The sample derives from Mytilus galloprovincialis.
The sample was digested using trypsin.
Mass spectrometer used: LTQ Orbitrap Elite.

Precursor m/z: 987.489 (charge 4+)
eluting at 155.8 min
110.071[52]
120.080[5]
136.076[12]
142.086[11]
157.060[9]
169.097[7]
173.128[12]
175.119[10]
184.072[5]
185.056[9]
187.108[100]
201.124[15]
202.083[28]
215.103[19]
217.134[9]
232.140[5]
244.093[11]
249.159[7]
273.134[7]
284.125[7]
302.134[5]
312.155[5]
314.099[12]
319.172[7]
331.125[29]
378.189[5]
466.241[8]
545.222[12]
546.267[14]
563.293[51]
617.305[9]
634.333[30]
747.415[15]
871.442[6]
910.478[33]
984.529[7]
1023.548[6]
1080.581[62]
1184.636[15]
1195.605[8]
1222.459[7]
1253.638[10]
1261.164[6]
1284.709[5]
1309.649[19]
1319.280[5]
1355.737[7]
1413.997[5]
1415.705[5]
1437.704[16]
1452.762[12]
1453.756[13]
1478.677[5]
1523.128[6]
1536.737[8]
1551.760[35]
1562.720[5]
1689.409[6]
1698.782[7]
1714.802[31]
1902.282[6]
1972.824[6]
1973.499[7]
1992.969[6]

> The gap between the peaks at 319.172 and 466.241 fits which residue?
The gap is 147.069, which matches phenylalanine (F), residue mass 147.068.

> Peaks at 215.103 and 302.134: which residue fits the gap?
gap=87.031; residue=serine (S); residue mass=87.032

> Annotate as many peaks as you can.
110.071: imm(H), 120.080: imm(F), 136.076: imm(Y), 169.097: int(AP), 173.128: int(VT-CO), 175.119: y1, 184.072: int(SN-H2O), 187.108: a2, 201.124: int(VT), 202.083: int(SN), 215.103: b2, 232.140: y2, 244.093: int(NE), 284.125: b3-H2O, 302.134: b3, 319.172: y3, 331.125: int(SNE), 466.241: y4, 545.222: b5, 546.267: y5-NH3, 563.293: y5, 617.305: y6-NH3, 634.333: y6, 747.415: y7, 910.478: y8, 1023.548: y9, 1080.581: y10, 1195.605: y11, 1309.649: y12, 1437.704: y13, 1551.760: y14, 1714.802: y15

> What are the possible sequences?
- DVSNEVTVIFDRPQINPGNHYNQNDGIYIAPFSGR (99%)

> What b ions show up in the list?
b2, b3 and b5.